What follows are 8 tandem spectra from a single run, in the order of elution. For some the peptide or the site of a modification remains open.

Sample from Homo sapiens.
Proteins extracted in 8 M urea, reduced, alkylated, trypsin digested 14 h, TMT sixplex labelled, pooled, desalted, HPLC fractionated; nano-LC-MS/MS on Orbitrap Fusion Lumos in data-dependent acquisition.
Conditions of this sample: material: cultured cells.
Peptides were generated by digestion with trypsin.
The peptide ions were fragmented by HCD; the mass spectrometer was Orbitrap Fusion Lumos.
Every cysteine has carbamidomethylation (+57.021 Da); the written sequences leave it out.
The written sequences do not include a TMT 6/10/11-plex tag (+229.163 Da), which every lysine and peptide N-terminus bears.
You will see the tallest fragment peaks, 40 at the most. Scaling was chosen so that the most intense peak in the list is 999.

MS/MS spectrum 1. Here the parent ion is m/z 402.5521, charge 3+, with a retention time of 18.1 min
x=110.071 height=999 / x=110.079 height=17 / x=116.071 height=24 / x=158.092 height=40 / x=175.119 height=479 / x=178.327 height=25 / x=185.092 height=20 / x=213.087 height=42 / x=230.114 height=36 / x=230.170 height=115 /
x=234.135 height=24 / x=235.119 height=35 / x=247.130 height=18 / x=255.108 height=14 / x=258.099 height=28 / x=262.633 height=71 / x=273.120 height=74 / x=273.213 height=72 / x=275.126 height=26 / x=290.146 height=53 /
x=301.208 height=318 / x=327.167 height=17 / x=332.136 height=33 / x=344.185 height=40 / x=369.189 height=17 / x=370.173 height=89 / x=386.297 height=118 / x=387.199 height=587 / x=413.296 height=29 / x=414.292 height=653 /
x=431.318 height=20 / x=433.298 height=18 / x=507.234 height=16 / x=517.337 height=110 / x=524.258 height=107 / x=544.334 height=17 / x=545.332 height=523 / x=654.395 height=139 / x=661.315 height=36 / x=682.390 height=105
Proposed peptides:
  ALMHHPDR (confidence 0.99)
Formula: C49[13C]4H85N16[15N]O13S
Organism: Homo sapiens
Assigned peaks: 110.07: immonium H, 158.09: y(1)-NH3, 175.12: y(1), 185.09: PD-CO internal, 213.09: PD internal, 230.17: tag ion, 235.12: HP internal, 247.13: HH-CO internal, 262.63: y(4)++, 273.12: y(2)-NH3, 273.21: a(1), 275.13: HH internal, 290.15: y(2), 301.21: b(1), 369.19: y(3)-H2O, 370.17: y(3)-NH3, 386.30: a(2), 387.20: y(3), 414.29: b(2), 507.23: y(4)-NH3, 517.34: a(3), 524.26: y(4), 545.33: b(3), 654.40: a(4), 661.32: y(5), 682.39: b(4)

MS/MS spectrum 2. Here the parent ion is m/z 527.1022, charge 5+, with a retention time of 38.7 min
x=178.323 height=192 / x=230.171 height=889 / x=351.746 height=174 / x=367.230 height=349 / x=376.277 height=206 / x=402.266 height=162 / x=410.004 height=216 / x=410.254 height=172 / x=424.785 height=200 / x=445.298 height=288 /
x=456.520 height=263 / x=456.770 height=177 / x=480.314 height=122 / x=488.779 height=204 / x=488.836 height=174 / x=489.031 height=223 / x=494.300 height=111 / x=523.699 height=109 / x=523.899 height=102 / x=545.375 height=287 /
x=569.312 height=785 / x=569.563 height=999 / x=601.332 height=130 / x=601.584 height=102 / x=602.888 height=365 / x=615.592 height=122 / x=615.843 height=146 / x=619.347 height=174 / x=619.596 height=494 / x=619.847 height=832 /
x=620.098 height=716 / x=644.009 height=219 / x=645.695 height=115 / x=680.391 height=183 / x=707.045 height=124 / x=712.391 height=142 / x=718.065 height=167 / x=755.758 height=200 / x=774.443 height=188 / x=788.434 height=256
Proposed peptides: none found

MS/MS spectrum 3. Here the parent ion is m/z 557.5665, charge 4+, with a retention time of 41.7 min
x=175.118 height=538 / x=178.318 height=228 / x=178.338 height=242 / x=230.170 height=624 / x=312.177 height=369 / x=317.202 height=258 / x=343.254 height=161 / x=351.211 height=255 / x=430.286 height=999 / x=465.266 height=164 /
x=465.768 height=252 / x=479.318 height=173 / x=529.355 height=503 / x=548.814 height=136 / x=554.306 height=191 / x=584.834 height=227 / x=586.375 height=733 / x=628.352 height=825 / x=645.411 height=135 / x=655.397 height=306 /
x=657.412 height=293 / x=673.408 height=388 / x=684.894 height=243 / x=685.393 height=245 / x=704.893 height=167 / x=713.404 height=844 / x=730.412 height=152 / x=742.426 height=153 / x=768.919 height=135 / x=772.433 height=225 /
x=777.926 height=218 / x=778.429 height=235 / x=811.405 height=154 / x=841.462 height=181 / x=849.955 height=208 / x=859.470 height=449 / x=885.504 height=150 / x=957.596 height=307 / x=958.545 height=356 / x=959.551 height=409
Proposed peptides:
  SLVGSEGLSKEQLEHR (confidence 0.99)
Formula: C90[13C]8H165N25[15N]2O31
Organism: Homo sapiens
Assigned peaks: 175.12: y(1), 230.17: tag ion, 312.18: y(2), 317.20: b(1), 430.29: b(2), 529.36: b(3), 554.31: y(4), 584.83: y(7)++, 586.38: b(4), 628.35: y(8)++, 645.41: a(5), 655.40: b(5)-H2O, 673.41: b(5), 684.89: y(9)++, 685.39: y(9)++ isotope, 704.89: y(10)-NH3++, 713.40: y(10)++, 768.92: y(11)-H2O++, 777.93: y(11)++, 778.43: y(11)++ isotope, 811.41: y(6), 841.46: b(7)-H2O, 849.96: y(13)++, 859.47: b(7), 885.50: b(13)-NH3++, 958.55: b(14)++

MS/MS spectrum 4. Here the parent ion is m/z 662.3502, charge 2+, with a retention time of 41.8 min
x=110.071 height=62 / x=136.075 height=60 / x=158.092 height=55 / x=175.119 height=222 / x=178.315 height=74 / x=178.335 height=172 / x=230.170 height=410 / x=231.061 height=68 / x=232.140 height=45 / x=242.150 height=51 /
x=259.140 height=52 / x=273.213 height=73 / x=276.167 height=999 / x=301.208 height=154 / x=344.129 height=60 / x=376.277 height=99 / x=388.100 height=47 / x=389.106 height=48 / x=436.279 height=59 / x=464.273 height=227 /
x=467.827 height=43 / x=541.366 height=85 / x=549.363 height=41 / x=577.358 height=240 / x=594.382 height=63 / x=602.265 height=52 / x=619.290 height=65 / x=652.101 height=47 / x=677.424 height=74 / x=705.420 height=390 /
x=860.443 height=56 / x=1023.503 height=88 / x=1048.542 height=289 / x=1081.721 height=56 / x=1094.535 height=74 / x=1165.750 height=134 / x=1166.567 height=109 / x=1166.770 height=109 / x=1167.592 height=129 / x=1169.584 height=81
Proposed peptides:
  AYLQPMDTR (confidence 0.99)
Formula: C55[13C]4H95N14[15N]O17S
Organism: Homo sapiens
Assigned peaks: 136.08: immonium Y, 158.09: y(1)-NH3, 175.12: y(1), 230.17: tag ion, 242.15: LQ internal, 259.14: y(2)-NH3, 273.21: a(1), 276.17: y(2), 301.21: b(1), 344.13: PMD internal, 436.28: a(2), 464.27: b(2), 549.36: a(3), 577.36: b(3), 602.27: y(5)-NH3, 619.29: y(5), 677.42: a(4), 705.42: b(4), 860.44: y(7), 1023.50: y(8), 1048.54: b(7)

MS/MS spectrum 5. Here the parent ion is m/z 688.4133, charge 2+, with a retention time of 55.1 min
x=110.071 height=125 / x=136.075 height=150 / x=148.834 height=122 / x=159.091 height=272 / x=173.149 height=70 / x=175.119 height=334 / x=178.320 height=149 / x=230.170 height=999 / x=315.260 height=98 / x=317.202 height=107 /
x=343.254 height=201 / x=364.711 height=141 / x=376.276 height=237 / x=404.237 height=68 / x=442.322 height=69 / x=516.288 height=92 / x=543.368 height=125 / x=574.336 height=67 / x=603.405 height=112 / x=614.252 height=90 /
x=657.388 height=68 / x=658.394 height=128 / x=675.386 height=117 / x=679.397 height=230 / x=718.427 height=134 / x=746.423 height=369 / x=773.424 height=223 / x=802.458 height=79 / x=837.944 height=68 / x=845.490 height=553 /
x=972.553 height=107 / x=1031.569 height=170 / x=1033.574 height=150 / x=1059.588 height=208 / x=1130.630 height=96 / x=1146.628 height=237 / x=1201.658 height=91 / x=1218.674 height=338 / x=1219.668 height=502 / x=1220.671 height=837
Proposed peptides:
  LSLDDVQK (confidence 0.99)
Formula: C55[13C]8H108N12[15N]2O19
Organism: Homo sapiens
Assigned peaks: 230.17: tag ion, 315.26: a(1), 343.25: b(1), 376.28: y(1), 543.37: b(3), 603.41: y(3), 658.39: b(4), 718.43: y(4), 773.42: b(5), 1033.57: y(7)
Another precursor seems to contribute: SSGLTAVWVAR/2 at m/z 688.40, with 175.12: y(1), 404.24: b(2), 574.34: b(4), 675.39: b(5), 746.42: b(6), 802.46: y(7), 845.49: b(7), 1031.57: b(8), 1059.59: y(10)

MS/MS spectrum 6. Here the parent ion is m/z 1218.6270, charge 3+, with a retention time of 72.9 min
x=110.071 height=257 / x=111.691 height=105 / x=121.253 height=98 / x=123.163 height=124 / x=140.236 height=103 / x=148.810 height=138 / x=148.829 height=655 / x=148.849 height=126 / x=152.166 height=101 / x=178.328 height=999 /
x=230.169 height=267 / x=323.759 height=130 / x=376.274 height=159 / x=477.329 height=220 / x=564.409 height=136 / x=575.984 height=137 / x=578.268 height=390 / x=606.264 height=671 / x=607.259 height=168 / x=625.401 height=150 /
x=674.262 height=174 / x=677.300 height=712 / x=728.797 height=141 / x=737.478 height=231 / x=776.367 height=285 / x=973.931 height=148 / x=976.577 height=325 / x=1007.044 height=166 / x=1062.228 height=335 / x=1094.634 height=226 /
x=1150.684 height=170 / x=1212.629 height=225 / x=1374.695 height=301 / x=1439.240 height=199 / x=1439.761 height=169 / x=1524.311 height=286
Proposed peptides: unassigned

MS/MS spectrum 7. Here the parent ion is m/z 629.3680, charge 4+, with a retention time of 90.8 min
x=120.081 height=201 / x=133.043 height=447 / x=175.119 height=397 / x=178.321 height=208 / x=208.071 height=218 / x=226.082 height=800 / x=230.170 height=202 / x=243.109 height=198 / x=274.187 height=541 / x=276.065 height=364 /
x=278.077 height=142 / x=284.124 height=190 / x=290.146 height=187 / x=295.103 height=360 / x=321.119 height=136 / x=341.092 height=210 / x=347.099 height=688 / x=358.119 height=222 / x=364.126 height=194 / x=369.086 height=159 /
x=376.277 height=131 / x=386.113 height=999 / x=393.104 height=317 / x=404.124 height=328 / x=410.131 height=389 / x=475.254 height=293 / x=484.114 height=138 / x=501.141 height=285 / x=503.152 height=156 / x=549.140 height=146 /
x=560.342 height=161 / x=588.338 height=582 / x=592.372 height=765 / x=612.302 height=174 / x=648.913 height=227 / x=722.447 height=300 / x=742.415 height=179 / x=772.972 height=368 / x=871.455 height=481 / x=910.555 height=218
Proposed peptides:
  MNLPGEVTFLPLNKLDVR (confidence 0.99)
Formula: C109[13C]8H194N26[15N]2O30S
Organism: Homo sapiens
Assigned peaks: 120.08: immonium F, 175.12: y(1), 230.17: tag ion, 274.19: y(2), 284.12: PGE internal, 475.25: b(2), 560.34: a(3), 588.34: b(3), 592.37: y(8)++, 648.91: y(9)++, 722.45: y(10)++, 742.42: b(5), 772.97: y(11)++, 871.46: b(6), 910.56: PLNKLD internal

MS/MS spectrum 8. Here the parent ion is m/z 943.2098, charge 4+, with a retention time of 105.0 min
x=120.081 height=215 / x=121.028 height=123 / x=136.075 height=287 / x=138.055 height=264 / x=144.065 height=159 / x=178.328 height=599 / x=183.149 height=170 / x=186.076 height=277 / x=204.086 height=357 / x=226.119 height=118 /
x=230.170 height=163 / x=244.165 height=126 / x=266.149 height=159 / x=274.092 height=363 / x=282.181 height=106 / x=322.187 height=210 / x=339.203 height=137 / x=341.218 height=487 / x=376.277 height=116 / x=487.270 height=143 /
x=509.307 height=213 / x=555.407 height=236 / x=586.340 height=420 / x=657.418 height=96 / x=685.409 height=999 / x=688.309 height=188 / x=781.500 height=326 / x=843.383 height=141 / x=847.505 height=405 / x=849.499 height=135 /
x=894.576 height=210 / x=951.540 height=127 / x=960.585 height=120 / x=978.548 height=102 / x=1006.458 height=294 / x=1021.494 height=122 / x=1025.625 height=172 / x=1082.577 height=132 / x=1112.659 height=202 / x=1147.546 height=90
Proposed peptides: none found